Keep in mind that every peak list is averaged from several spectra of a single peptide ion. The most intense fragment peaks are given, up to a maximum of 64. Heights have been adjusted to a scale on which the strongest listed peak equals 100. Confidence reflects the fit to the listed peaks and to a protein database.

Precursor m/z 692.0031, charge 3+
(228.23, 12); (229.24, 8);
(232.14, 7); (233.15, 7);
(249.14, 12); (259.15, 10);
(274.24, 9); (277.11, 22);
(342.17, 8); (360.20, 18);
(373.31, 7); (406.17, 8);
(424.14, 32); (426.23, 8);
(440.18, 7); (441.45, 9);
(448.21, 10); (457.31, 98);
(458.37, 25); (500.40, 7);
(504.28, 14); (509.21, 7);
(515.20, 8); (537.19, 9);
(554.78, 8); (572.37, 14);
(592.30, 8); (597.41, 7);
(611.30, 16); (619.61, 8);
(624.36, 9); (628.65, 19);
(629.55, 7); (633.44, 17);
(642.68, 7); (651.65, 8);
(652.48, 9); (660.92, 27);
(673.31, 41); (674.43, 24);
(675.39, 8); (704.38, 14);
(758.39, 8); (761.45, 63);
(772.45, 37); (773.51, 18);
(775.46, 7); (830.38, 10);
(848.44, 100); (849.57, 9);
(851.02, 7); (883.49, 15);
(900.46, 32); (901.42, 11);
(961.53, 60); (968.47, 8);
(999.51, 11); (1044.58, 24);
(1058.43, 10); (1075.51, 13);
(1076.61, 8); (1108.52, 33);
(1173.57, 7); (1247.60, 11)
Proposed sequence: LTNNGQFDGQVQVTDPQGR
P(correct): 0.99
PTMs: none; Formula: C86H136N28O32; Calculated mass: 2072.9875 Da; Cleavages seen: 9 of 18; Protein: Translocation and assembly module subunit TamB (tamB, P39321); Position in protein: 817-835; Protein's organism: Escherichia coli
What each peak is:
232.14 → y2
342.17 → y3-H2O
360.20 → y3
426.23 → b4-NH3
440.18 → y4-NH3
457.31 → y4
458.37 → y4 isotope
572.37 → y5
611.30 → b6-NH3
673.31 → y6
674.43 → y6 isotope
758.39 → b7-NH3
772.45 → y7
773.51 → y7 isotope
775.46 → b7
883.49 → y8-NH3
900.46 → y8
901.42 → y8 isotope
999.51 → y9
1075.51 → b10
1076.61 → b10 isotope

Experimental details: Sample: Escherichia coli. Fragment ions were generated by HCD. Fragments were measured at unit resolution, so match them within 0.5 m/z.